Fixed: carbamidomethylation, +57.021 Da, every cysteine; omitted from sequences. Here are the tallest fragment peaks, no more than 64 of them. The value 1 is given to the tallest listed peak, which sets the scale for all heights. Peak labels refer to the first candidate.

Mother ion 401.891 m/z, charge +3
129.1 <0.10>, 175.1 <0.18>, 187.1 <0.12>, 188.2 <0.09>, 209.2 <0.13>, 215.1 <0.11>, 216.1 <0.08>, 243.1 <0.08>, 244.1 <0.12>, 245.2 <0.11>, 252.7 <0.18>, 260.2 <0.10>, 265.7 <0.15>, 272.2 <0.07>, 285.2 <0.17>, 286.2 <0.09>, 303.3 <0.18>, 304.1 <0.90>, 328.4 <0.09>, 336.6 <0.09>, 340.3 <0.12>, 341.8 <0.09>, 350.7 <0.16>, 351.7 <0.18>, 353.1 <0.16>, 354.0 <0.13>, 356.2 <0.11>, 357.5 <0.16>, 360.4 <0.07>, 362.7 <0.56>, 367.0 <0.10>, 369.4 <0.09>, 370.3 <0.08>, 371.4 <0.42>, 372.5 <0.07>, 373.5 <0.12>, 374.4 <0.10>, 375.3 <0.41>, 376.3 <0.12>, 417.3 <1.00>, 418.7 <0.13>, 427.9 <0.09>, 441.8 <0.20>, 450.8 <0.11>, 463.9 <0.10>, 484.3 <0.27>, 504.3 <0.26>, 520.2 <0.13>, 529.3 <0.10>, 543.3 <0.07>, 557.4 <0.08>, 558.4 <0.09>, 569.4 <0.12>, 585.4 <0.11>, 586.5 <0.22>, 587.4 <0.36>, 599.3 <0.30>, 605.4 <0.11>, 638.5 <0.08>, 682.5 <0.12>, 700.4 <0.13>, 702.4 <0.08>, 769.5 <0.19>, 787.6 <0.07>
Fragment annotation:
175.1	y_1
303.3	y_5 2+
304.1	y_2
350.7	b_6 2+
371.4	b_3
372.5	b_3 iso1
417.3	y_3
450.8	b_8 2+
484.3	b_4
504.3	y_4
599.3	b_5
605.4	y_5
700.4	b_6
702.4	y_6-H2O
787.6	b_7
Peptide call: KLEIDTSIER, 0.99
Mods: none
Formula: C51H90N14O19
Calculated mass: 1202.6507 Da
Matched intensity: 39%
Bond coverage: 7 of 9
Protein match: DUF1410 domain-containing protein (mhp446, Q600K9)
Taxon: Mesomycoplasma hyopneumoniae
Measured neutral mass: 1202.651 Da

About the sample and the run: Organisms in this study: Mesomycoplasma hyopneumoniae 232 and Mycoplasma feriruminatoris. Recorded for this sample: strain: 232; material: cells; medium: Hayflick medium without glucose with 0.5% sodium pyruvate; time: 48 h growth. The proteins underwent trypsin digestion. Fragmentation by CID; spectra measured on LTQ Orbitrap Velos. Fragment masses are of low resolution, good to about 0.5 m/z.